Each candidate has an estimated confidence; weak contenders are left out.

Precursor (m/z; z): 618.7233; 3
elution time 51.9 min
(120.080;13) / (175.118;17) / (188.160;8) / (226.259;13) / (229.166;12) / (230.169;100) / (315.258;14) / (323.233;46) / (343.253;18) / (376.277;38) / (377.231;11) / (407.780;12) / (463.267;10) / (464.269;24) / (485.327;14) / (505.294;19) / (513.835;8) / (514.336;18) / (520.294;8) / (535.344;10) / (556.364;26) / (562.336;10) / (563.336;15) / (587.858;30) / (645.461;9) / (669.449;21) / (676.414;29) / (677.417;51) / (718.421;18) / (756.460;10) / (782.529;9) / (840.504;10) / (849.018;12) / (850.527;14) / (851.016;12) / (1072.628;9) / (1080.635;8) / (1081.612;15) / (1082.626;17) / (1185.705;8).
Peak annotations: whole tag at 230.169; a1 at 315.258; y3(2+) at 323.233; b1 at 343.253; y1 at 376.277; b3 at 485.327; b4 at 556.364; y3 at 645.461; b5 at 669.449; y10-H2O(2+) at 676.414; y12(2+) at 756.460; b6 at 782.529; y5-NH3 at 840.504; y7 at 1072.628; y8 at 1185.705
Candidates:
1. [+229.1629]-IAAAILNTPDLRK[+229.1629]	high, 99%
Modifications: a TMT 6/10/11-plex tag on the N-terminus and a TMT 6/10/11-plex tag on K13 | Chemical formula: C78[13C]8H150N20[15N]2O22 | Calculated mass: 1853.1504 Da | Precursor mass error: -1.3 ppm | Intensity explained: 48% | Backbone bonds with an ion: 7 of 12 | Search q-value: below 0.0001 | Source protein: Aspartate aminotransferase, mitochondrial (GOT2, P00505) | Protein positions: 326-338 | Taxon: Homo sapiens | Neutral mass: 1853.148 Da | Order not fixed by the main ion series: N7-D10, L11-R12

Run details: Sample from Homo sapiens. Experimental condition: strain: SaOS-2; material: osteosarcoma cells; tmt mix: MST4 overexpression and empty vector control, three replicates each. Peptides were generated by digestion with trypsin. The peptide ions were fragmented by HCD; the mass spectrometer was Orbitrap Fusion.